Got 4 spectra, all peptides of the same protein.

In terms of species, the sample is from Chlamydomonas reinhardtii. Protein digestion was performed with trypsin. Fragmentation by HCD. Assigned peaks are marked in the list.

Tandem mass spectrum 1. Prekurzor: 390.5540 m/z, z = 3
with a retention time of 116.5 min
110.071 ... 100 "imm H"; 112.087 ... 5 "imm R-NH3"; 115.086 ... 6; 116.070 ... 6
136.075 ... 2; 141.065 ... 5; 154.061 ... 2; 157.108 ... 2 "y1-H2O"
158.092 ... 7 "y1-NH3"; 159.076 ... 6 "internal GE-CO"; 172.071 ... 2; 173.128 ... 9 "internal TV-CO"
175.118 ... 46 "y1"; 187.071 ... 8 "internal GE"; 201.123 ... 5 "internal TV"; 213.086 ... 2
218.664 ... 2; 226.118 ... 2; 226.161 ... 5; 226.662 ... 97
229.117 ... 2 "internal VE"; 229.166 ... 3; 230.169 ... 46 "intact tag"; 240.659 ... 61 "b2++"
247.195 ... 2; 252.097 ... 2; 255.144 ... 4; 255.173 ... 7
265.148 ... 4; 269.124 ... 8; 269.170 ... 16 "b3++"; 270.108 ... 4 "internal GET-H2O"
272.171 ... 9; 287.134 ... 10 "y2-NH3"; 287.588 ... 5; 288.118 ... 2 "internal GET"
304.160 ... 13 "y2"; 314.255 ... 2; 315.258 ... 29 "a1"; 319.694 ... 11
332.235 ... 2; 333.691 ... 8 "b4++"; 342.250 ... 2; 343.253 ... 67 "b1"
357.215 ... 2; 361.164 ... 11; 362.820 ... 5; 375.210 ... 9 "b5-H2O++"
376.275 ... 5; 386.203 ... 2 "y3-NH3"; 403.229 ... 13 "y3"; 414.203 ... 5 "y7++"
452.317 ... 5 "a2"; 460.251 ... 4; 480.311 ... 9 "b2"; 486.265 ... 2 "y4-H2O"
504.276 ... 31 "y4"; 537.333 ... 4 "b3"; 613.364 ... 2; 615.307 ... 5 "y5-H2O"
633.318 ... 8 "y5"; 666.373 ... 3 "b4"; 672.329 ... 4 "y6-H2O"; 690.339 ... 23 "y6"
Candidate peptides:
1. [+229.1629]-LHGETVER: 99%

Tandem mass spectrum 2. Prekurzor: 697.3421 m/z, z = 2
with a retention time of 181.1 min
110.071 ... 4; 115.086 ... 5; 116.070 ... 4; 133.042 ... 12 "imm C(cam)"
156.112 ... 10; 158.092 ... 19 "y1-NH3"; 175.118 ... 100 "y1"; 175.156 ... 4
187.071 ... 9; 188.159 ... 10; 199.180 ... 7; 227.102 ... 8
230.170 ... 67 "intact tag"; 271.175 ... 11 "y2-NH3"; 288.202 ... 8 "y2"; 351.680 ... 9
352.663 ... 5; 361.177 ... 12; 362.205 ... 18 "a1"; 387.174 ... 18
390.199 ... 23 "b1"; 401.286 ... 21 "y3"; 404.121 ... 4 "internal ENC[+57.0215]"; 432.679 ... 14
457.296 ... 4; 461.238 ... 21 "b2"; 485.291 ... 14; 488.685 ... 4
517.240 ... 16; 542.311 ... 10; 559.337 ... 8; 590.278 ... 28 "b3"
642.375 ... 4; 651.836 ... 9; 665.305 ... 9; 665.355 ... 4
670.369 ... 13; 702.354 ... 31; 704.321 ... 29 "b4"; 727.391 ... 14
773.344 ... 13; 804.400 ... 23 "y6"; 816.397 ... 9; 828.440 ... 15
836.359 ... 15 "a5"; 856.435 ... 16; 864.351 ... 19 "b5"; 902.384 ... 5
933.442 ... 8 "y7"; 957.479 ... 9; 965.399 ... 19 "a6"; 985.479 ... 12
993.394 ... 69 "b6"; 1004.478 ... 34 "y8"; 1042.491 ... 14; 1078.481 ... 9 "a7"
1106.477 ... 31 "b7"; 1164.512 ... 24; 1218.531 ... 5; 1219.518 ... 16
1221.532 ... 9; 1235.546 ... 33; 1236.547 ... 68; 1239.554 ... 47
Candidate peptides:
1. [+229.1629]-C[+57.0215]AENC[+57.0215]ELIR: 99%

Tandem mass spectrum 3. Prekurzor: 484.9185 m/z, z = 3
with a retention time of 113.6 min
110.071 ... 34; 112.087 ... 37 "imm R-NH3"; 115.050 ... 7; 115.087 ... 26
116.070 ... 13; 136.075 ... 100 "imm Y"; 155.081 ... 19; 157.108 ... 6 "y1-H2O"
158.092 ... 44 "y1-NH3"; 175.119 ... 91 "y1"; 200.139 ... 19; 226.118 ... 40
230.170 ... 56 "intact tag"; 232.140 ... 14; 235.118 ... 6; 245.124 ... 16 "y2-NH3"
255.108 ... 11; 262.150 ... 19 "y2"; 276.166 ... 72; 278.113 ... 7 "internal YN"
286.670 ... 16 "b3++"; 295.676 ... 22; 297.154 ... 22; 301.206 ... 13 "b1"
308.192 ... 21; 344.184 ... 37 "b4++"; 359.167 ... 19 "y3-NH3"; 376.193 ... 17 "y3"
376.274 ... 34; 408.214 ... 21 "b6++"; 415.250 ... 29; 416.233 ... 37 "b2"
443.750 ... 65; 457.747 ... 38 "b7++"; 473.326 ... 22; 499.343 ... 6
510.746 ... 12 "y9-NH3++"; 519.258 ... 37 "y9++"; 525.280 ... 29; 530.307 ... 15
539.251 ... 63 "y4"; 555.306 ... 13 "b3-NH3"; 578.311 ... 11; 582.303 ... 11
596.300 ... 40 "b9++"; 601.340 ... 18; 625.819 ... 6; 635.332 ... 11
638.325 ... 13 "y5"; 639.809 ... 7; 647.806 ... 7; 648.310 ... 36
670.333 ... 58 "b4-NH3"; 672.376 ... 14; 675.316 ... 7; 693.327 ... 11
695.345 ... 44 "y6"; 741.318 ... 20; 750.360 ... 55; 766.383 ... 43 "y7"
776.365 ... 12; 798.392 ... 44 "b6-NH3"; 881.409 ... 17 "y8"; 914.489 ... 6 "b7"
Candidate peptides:
1. [+229.1629]-ADRDAGVYNSR: 99%

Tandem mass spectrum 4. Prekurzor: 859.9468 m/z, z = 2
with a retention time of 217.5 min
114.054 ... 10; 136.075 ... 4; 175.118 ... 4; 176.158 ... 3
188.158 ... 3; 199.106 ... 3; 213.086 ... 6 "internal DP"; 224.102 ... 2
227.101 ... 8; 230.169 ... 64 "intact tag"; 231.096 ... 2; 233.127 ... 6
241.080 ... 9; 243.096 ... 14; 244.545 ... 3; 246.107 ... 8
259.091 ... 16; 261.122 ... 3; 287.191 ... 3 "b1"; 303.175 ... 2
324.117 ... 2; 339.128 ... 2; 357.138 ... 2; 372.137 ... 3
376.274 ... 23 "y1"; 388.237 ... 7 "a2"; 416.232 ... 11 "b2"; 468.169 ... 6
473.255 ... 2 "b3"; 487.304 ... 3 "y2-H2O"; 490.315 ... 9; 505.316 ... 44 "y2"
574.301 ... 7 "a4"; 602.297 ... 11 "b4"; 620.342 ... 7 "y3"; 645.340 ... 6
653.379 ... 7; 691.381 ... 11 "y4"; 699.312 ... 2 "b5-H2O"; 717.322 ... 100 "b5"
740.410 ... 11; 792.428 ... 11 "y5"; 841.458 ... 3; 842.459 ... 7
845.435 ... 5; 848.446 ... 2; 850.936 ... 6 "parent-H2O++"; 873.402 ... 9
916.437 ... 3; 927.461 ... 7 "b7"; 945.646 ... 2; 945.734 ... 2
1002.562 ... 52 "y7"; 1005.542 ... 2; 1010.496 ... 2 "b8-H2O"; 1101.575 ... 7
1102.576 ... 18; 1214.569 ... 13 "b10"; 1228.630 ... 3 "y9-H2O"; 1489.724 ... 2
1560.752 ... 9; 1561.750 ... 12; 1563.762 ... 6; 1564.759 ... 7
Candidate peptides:
1. [+229.1629]-GEGEDPLTADEK[+229.1629]: 99%

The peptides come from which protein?
Uncharacterized protein (CHLRE_09g392282v5, A0A2K3DE97).